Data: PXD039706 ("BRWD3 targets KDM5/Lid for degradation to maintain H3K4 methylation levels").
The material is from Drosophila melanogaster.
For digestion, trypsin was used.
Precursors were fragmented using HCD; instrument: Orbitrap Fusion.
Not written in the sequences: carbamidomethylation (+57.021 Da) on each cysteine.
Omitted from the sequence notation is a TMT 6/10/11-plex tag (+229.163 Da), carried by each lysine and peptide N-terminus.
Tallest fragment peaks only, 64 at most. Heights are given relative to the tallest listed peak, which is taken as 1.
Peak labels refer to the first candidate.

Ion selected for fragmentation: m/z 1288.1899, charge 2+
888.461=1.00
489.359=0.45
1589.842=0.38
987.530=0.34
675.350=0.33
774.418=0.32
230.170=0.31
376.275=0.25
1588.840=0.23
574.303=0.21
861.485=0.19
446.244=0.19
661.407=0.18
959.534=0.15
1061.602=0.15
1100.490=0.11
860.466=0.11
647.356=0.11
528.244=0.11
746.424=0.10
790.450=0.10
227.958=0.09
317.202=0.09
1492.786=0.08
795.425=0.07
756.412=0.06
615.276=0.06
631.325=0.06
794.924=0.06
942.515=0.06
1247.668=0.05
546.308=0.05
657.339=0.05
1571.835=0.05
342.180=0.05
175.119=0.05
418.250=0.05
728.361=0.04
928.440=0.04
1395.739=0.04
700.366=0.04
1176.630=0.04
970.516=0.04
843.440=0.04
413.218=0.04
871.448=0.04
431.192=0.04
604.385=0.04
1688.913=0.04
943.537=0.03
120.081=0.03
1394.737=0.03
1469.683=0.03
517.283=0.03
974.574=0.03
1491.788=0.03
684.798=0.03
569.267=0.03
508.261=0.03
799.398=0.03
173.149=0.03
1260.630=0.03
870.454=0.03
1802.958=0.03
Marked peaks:
  120.081 imm. F
  230.170 cleaved tag
  317.202 b1
  342.180 internal-PPF
  376.275 y1
  413.218 internal-PPFA
  418.250 a2
  431.192 internal-PFAD
  446.244 b2
  489.359 y2
  528.244 internal-PPFAD
  546.308 a3
  574.303 b3
  604.385 y3
  615.276 internal-PPFADS
  647.356 a4
  657.339 b4-H2O
  661.407 y4
  675.350 b4
  746.424 a5
  756.412 b5-H2O
  774.418 b5
  790.450 y5
  794.924 y13²⁺
  795.425 y13²⁺+i
  860.466 a6
  861.485 y6
  870.454 b6-H2O
  888.461 b6
  959.534 a7
  974.574 y7
  987.530 b7
  1061.602 y8
  1176.630 y9
  1247.668 y10
  1394.737 y11
  1395.739 y11+i
  1491.788 y12
  1588.840 y13
  1589.842 y13+i
Sequence: SEQTVNVPPFADSIAEGDIK (0.99)
Monoisotopic mass: 2574.3583 Da
Mass error: +2.7 ppm
Explained intensity: 85%
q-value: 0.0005
Termini: one end was not made by the enzyme
Residues whose order the peaks leave open: none